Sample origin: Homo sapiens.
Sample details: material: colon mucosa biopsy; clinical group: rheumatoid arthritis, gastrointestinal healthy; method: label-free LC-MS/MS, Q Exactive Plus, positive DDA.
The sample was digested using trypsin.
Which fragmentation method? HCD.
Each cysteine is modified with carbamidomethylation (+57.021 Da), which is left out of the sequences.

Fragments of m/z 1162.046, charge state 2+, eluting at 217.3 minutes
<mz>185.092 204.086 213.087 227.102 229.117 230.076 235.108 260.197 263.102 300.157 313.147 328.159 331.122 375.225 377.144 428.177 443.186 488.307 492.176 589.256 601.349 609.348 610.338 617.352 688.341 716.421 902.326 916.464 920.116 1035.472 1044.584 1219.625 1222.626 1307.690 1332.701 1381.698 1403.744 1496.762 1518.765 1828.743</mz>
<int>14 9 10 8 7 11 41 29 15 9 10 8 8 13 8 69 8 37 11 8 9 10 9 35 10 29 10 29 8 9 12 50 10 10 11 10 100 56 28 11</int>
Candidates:
1. DFNDPSQDPDFTQVVELDLK selected as M+1 (0.90)
Chemical formula: C102H152N24O38 | Calculated monoisotopic mass: 2321.0699 Da | Bond coverage: 11 of 19 | Protein's organism: Homo sapiens | Neutral mass: 2322.077 Da (M+1 peak) | Order taken from the database: D1-F2, P5-Q7, P9-F11, T12-V14, L19-K20
Peak labels:
internal PS: 185.09
internal DP: 213.09
internal VE: 229.12
internal ND: 230.08
a2: 235.11
y2: 260.20
b2: 263.10
internal SQD: 331.12
y3: 375.23
b3: 377.14
internal DPSQ: 428.18
y4: 488.31
b4: 492.18
y5: 617.35
y6: 716.42
b8-NH3: 902.33
y9: 1044.58
y12: 1403.74
y13: 1518.77